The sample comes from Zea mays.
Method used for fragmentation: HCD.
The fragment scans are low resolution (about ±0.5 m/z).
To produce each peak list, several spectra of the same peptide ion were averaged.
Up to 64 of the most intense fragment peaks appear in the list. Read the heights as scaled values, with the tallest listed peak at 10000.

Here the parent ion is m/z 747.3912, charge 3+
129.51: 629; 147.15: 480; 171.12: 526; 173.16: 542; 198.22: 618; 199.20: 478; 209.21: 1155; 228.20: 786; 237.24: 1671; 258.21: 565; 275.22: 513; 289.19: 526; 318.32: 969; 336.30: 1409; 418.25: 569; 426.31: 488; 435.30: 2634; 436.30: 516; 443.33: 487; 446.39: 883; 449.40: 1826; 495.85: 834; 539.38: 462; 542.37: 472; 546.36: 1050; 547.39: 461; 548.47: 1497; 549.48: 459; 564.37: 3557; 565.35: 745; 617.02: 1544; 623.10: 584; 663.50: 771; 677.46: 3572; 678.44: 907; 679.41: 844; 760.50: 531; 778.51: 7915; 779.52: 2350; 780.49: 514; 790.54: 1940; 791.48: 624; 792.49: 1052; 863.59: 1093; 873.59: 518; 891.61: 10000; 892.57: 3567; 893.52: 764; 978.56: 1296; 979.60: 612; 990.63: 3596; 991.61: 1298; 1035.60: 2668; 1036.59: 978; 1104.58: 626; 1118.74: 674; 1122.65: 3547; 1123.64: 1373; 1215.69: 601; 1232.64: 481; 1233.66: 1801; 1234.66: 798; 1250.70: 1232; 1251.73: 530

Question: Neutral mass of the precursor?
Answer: That works out to 2239.152 Da: (m/z − 1.00728) × 3.

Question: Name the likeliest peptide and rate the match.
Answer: HVVIVDDLVQSGSTLIEC[+57.0215]QK [confident]

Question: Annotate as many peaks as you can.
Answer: y7 or b8 891.61; b7 778.51; b9 990.63; y5 677.46; y4 564.37; y10 1122.65; y9 1035.60; y3 435.30; b7 iso1 779.52; y6 790.54; b4 449.40; y11-NH3 1233.66; b2 237.24; y11-H2O++ 617.02; b5 548.47; b3 336.30; y10 iso1 1123.64; b9 iso1 991.61; y8 978.56; y11 1250.70; a2 209.21; a8 863.59; y4-H2O 546.36; y9 iso1 1036.59; b3-H2O 318.32; y5 iso1 678.44; b8++ or y7++ 446.39; b9++ 495.85; y11-NH3 iso1 1234.66; b6 663.50; y4 iso1 565.35; b10 1118.74; y6 iso1 791.48; y8 iso1 979.60; b12-H2O++ 623.10; y3-NH3 418.25; y2-NH3 258.21; b7-H2O 760.50; y11 iso1 1251.73; y3 iso1 436.30; y2 275.22; y1 147.15; b5 iso1 549.48

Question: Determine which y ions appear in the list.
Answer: y1, y2, y3, y4, y5, y6, y8, y9, y10 and y11.

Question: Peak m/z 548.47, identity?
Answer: The peak at m/z 548.47 belongs to b5, i.e. the first 5 residues (HVVIV), charge 1+.

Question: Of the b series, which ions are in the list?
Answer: b2, b3, b4, b5, b6, b7, b9 and b10.